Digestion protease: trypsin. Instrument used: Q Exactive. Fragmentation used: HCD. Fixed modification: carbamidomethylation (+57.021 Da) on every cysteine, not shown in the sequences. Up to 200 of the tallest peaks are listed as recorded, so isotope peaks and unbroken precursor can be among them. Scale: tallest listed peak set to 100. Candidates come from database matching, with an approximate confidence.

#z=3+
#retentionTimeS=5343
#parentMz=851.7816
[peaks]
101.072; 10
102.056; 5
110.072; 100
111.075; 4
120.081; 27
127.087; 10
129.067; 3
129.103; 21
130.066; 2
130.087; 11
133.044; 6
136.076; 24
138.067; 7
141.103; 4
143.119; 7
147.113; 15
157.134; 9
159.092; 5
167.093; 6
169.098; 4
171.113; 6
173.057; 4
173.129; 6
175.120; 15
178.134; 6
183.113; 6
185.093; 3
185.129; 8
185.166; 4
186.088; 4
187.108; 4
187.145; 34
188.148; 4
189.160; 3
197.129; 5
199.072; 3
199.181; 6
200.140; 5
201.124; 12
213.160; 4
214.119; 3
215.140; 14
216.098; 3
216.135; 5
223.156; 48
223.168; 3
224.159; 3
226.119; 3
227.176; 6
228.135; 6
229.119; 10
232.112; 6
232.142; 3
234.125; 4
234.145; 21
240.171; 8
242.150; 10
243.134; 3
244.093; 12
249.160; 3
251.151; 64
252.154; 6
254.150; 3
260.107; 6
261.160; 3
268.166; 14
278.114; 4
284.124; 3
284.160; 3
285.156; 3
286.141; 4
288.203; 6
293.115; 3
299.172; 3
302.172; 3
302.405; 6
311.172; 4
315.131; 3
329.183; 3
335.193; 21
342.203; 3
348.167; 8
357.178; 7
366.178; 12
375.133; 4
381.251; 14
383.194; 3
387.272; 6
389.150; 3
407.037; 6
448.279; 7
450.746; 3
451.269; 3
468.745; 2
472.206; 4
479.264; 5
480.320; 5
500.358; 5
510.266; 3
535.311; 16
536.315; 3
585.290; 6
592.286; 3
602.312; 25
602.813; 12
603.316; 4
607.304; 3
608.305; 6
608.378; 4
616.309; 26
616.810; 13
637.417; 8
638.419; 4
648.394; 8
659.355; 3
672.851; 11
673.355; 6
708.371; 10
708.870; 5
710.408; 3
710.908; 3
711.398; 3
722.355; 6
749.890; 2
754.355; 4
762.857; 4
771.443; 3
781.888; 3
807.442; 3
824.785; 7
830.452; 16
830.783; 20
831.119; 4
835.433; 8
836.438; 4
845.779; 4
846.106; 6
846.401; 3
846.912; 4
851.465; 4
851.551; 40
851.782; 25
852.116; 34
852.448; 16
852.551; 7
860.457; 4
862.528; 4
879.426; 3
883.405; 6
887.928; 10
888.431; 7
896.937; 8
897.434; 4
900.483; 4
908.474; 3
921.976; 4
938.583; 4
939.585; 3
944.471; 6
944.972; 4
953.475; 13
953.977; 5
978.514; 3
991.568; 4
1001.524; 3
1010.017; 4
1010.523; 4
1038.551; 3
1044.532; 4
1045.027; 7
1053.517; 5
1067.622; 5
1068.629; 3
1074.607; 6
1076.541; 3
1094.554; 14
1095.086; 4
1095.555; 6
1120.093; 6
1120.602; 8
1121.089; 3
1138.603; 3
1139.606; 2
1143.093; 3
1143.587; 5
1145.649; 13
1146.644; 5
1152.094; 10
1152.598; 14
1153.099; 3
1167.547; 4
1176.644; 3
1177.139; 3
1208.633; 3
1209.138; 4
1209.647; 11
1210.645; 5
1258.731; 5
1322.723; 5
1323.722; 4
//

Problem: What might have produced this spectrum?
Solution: HLDLENITTGHLAM[Oxidation]ETLLSLTSK, firm, 99%

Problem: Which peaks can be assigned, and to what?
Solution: imm(E) = 102.056, imm(H) = 110.072, imm(H)+i = 111.075, y1-18 = 129.103, y1-17 = 130.087, y1 = 147.113, internal-LA-28 = 157.134, internal-LS-28 = 173.129, internal-LS-18 = 183.113, internal-LA = 185.129, internal-IT-28 = 187.145, internal-IT-28+i = 188.148, internal-IT-18 = 197.129, internal-LL-28 = 199.181, internal-NI-28 = 200.140, internal-LS = 201.124, internal-IT = 215.140, internal-EN-28 = 216.098, y2-18 = 216.135, a2 = 223.156, a2+i = 224.159, internal-LL = 227.176, internal-NI = 228.135, internal-LD = 229.119, y2 = 234.145, internal-LE = 243.134, internal-EN = 244.093, b2 = 251.151, b2+i = 252.154, internal-SLT-18 = 284.160, internal-SLT = 302.172, internal-NIT-18 = 311.172, internal-NIT = 329.183, y3 = 335.193, internal-LDL = 342.203, b3-18 = 348.167, internal-LEN = 357.178, b3 = 366.178, y4 = 448.279, a4 = 451.269, b8^2 = 468.745, internal-DLEN = 472.206, b4 = 479.264, b9-18^2 = 510.266, y5 = 535.311, y5+i = 536.315, b11-18^2 = 607.304, b5 = 608.305, b11^2 = 616.309, b11^2+i = 616.810, y6 = 648.394, b12^2 = 672.851, b12^2+i = 673.355, b13^2 = 708.371, b13^2+i = 708.870, b6 = 722.355, b14^2 = 781.888, a7 = 807.442, prec-64^3 = 830.452, prec-64^3+i = 830.783, prec-64^3+2i = 831.119, b7 = 835.433, b7+i = 836.438, prec-18^3 = 845.779, prec-18^3+i = 846.106, b15^2 = 846.401, prec^3 = 851.782, prec^3+i = 852.116, prec^3+2i = 852.448, y8 = 862.528, b16-18^2 = 887.928, b16-18^2+i = 888.431, b16^2 = 896.937, b16^2+i = 897.434, b17-18^2 = 944.471, b17-18^2+i = 944.972, b17^2 = 953.475, b17^2+i = 953.977, y9 = 991.568, b18^2 = 1010.017, b18^2+i = 1010.523, b19-18^2 = 1044.532, b19-17^2 = 1045.027, y10-64 = 1074.607, b10-18 = 1076.541, b10 = 1094.554, b10+i = 1095.555, y21-64^2 = 1120.093, y21-64^2+i = 1120.602, y10 = 1138.603, y10+i = 1139.606, y21-18^2 = 1143.093, y21-17^2 = 1143.587, y11-64 = 1145.649, y11-64+i = 1146.644, y21^2 = 1152.094, y21^2+i = 1152.598, y21^2+2i = 1153.099, y22-64^2 = 1176.644, y22-64^2+i = 1177.139, y22^2 = 1208.633, y22^2+i = 1209.138, y11 = 1209.647, y11+i = 1210.645, y12-64 = 1258.731, y12 = 1322.723, y12+i = 1323.722

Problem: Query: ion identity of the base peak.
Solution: Peak m/z 110.072 -> imm(H): the immonium ion of histidine.